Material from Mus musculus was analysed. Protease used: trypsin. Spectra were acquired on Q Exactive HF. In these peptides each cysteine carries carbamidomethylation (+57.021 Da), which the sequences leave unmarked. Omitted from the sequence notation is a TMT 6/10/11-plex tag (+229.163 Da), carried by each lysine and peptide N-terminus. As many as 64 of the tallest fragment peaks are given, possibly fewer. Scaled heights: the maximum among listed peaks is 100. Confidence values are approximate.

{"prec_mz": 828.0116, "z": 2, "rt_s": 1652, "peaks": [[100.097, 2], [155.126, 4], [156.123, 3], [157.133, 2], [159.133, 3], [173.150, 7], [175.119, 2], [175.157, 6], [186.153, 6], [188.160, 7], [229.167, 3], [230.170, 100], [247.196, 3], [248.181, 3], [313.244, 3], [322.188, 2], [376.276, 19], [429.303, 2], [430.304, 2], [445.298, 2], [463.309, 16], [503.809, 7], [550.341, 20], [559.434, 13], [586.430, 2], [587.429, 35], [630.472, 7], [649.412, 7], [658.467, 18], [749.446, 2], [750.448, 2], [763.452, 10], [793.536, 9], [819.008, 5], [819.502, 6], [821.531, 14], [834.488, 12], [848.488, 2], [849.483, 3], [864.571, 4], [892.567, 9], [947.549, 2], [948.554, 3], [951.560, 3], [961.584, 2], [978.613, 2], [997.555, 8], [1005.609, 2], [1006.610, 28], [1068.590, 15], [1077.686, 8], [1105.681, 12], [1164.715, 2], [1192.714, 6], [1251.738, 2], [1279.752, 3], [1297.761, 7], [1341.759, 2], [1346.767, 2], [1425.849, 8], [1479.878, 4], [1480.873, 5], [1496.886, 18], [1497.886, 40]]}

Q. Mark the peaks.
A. 376.276 = y1 +K, 463.309 = y2 +S, 550.341 = y3 +S, 649.412 = y4 +V, 763.452 = y5 +N, 834.488 = y6 +A, 997.555 = y7 +Y, 1068.590 = y8 +A, 587.429 = b1 +K, 658.467 = b2 +A, 821.531 = b3 +Y, 892.567 = b4 +A, 1006.610 = b5 +N, 503.809 = b5++, 1105.681 = b6 +V, 1192.714 = b7 +S, 1279.752 = b8 +S, 445.298 = y2-H2O, 559.434 = a1, 630.472 = a2, 793.536 = a3, 864.571 = a4, 978.613 = a5, 1077.686 = a6, 1164.715 = a7, 819.008 = prec-H2O++, 819.502 = prec-NH3++, 230.170 = cleaved tag

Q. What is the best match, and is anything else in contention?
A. KAYANVSSK [0.99]

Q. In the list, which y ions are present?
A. y1, y2, y3, y4, y5, y6, y7 and y8.

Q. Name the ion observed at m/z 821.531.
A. m/z 821.531, ion b3, the first 3 residues (KAY), charge 1+.

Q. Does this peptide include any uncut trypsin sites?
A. 1 missed, following K1.